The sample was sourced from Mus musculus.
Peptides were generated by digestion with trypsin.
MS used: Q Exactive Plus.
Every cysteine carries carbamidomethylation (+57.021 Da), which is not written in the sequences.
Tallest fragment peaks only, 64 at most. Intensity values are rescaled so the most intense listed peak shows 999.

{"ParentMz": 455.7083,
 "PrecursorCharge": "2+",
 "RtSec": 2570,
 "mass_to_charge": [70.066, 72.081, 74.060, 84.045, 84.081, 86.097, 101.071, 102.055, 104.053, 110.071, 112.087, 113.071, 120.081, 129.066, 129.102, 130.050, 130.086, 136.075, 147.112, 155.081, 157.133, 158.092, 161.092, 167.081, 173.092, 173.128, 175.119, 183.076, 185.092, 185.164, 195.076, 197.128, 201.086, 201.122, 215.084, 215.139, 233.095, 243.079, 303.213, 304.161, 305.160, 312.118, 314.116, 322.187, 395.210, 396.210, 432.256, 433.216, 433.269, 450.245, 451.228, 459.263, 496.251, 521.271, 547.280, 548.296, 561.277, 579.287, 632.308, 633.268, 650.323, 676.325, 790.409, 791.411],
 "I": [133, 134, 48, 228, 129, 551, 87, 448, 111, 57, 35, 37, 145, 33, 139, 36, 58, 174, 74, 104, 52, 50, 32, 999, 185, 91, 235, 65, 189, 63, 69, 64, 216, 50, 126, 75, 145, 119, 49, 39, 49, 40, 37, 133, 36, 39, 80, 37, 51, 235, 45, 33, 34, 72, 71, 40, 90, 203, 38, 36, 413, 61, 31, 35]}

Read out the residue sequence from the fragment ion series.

The precursor's neutral mass is 909.402 Da, given m/z 455.7083 and charge 2+.

y-ion series, C-terminus onward, starting at 19.018 (water plus a proton):
y1 175.119: +156.101 = R
y2 322.187: +147.068 = F
y3 450.245: +128.058 = Q
y4 579.287: +129.042 = E
y5 650.323: +71.036 = A
Final y -> MH+: 260.09 = tentatively E + M, order unknown

Putting the steps together: [260.09 Da]AEQFR. This is not a full sequence.

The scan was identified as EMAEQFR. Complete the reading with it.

The gap of 260.09 is EM, calculated 260.083.
The whole peptide comes to 909.401 Da, against 909.402 measured.

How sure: 99%
Peak identities:
84.045 imm. E-H2O
101.071 imm. Q
102.055 a1
104.053 imm. M
112.087 imm. R-NH3
120.081 imm. F
158.092 y1-NH3
175.119 y1
233.095 a2
243.079 b2-H2O
305.160 y2-NH3
314.116 b3-H2O
322.187 y2
433.216 y3-NH3
450.245 y3
561.277 y4-H2O
579.287 y4
632.308 y5-H2O
650.323 y5